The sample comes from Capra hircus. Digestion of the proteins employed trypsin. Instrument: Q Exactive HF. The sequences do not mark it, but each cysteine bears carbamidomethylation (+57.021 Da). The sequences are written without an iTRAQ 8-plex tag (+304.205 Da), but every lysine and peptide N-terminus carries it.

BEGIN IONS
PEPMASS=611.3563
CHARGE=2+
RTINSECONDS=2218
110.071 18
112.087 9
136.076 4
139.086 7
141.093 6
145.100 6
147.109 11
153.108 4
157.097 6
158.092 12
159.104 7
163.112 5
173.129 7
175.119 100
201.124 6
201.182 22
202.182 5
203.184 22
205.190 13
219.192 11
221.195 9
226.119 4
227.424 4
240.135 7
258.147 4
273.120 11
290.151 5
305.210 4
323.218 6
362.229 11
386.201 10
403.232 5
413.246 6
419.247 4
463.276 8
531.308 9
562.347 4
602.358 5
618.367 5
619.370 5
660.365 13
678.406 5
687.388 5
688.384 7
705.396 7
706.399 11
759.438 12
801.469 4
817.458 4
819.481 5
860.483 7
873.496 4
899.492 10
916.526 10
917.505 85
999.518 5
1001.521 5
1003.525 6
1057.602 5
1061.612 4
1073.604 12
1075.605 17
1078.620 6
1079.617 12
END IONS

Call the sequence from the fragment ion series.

The neutral mass is 1220.698 Da for the 2+ precursor at m/z 611.3563.

y ladder (C-terminus first), start = water + proton (19.018):
y1 175.119: +156.101 = R
y2 290.151: +115.032 = D
y3 403.232: +113.081 = L/I
y? 660.365: +257.133 = a gap that may be A + W, or R + T (this step gives no order)
y? 759.438: +99.073 = V
y? 860.483: +101.045 = T
MH+ minus the last y ion: 361.22 = G with the terminal +304.21

b fragments, read from the N-terminus, starting with one proton (1.007):
b1 362.229: +361.222 = G with the terminal +304.21
b2 463.276: +101.047 = T
b3 562.347: +99.071 = V
b4 619.370: +57.023 = G
b5 706.399: +87.029 = S
b6 819.481: +113.082 = L/I
Between the last b ion and the whole peptide (MH+ - H2O): 384.21 = an unresolved gap

Peptide: GTVGSILDR | calculated mass: 1220.703 Da. Caveat: nothing in these steps tells L from I.

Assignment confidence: very high, 99%
Ion assignments:
- y(1) +R, 175.119
- y(2) +D, 290.151
- y(3) +L, 403.232
- y(6) +GSI, 660.365
- y(7) +V, 759.438
- y(8) +T, 860.483
- b(1) +G, 362.229
- b(2) +T, 463.276
- b(3) +V, 562.347
- b(4) +G, 619.370
- b(5) +S, 706.399
- b(6) +I, 819.481
- y(1)-NH3, 158.092
- y(2)-NH3, 273.120
- y(3)-NH3, 386.201
- b(5)-H2O, 688.384
- b(6)-H2O, 801.469
- a(5), 678.406
- precursor-H2O 2+, 602.358
- immonium R-NH3, 112.087
- whole tag, 305.210